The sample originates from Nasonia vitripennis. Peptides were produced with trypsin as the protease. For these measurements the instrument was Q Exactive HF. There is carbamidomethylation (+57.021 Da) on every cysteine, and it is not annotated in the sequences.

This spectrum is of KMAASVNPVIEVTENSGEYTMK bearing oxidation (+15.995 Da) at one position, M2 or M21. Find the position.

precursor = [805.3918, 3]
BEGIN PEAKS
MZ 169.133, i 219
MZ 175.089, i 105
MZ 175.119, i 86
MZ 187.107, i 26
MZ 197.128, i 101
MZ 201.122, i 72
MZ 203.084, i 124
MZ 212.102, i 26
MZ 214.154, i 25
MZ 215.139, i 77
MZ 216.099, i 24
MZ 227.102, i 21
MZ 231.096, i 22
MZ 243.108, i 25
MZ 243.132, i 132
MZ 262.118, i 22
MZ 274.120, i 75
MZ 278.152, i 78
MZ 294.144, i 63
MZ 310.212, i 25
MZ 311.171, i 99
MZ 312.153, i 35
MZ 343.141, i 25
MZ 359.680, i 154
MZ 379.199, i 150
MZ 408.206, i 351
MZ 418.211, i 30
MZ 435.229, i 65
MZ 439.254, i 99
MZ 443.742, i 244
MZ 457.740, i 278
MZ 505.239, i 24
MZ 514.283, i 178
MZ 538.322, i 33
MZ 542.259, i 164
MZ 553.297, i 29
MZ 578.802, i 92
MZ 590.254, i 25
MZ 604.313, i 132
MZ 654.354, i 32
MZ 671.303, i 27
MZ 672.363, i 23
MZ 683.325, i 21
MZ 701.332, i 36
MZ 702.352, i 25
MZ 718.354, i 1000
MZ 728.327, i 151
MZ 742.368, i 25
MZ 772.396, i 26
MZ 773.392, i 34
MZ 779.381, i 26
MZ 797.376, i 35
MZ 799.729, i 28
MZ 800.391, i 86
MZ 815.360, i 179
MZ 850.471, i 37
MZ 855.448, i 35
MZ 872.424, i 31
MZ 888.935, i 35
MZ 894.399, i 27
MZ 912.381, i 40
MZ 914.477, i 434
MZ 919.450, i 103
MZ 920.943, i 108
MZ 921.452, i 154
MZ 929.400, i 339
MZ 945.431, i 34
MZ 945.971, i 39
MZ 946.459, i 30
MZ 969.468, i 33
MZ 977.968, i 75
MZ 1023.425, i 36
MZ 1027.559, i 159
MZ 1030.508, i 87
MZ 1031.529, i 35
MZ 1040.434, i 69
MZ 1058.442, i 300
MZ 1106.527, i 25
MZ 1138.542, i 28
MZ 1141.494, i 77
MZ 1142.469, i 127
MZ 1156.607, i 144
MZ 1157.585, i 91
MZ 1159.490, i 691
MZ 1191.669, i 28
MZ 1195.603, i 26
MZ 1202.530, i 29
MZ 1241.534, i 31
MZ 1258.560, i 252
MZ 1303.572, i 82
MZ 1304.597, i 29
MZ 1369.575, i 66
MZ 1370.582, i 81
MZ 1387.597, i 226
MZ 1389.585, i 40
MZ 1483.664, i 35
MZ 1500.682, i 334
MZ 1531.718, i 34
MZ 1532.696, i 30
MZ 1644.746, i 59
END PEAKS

Modification site M2, peptide KM(+15.99)AASVNPVIEVTENSGEYTMK. M2 fits b7 at 718.354, b9 at 914.477 and y10 at 1159.490; the alternative, M21, fails to.

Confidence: confident, 99%
Fragment assignments: 278.15 (y2) | 379.20 (y3) | 542.26 (y4) | 671.30 (y5) | 728.33 (y6) | 815.36 (y7) | 929.40 (y8) | 1058.44 (y9) | 1159.49 (y10) | 1258.56 (y11) | 1387.60 (y12) | 1500.68 (y13) | 418.21 (b4) | 505.24 (b5) | 604.31 (b6) | 718.35 (b7) | 359.68 (b7(2+)) | 408.21 (b8(2+)) | 914.48 (b9) | 457.74 (b9(2+)) | 1027.56 (b10) | 514.28 (b10(2+)) | 1156.61 (b11) | 578.80 (b11(2+)) | 872.42 (b17(2+)) | 912.38 (y8-NH3) | 1040.43 (y9-H2O) | 1142.47 (y10-NH3) | 1241.53 (y11-NH3) | 1369.58 (y12-H2O) | 1370.58 (y12-NH3) | 1483.66 (y13-NH3) | 946.46 (y17-H2O(2+)) | 294.14 (b6-NH3(2+)) | 654.35 (b7-CH4SO) | 701.33 (b7-NH3) | 850.47 (b9-CH4SO) | 1191.67 (b12-CH4SO) | 169.13 (PV-CO internal) | 187.11 (SV internal) | 197.13 (PV internal) | 201.12 (VT internal) | 212.10 (NP internal) | 215.14 (IE-CO internal) | 231.10 (TE internal) | 243.13 (IE internal) | 310.21 (PVI internal) | 311.17 (VNP internal) | 439.25 (PVIE internal) | 538.32 (PVIEV internal)